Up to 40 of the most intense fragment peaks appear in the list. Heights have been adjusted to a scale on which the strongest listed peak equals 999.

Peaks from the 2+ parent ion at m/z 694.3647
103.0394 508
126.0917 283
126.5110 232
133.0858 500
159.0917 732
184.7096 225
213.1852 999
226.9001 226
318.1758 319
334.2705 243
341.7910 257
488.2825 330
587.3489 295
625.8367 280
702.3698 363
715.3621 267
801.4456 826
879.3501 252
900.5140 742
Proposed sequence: EATWVVDVK(ac)NGK
Match confidence: very high, 98%
Modified residues: acetylation on K9; Elemental formula: C62H98N16O20; Theoretical neutral mass: 1386.7143 Da; Intensity explained: 49%; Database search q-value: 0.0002; Neutral mass: 1386.715 Da
Fragment assignments:
- immonium K(ac)-NH3, 126.0917
- immonium W, 159.0917
- y3+, 318.1758
- y4+, 488.2825
- y5+, 587.3489
- y6+, 702.3698
- y7+, 801.4456
- y8+, 900.5140

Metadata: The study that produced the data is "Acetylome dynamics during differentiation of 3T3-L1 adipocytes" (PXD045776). Source organism: Mus musculus. Sample details: strain: 3T3-L1; material: differentiating adipocyte cells; extract: acetyl-lysine peptide immunoaffinity enrichment. Cleavage enzyme: trypsin. Spectrometer: Q Exactive HF.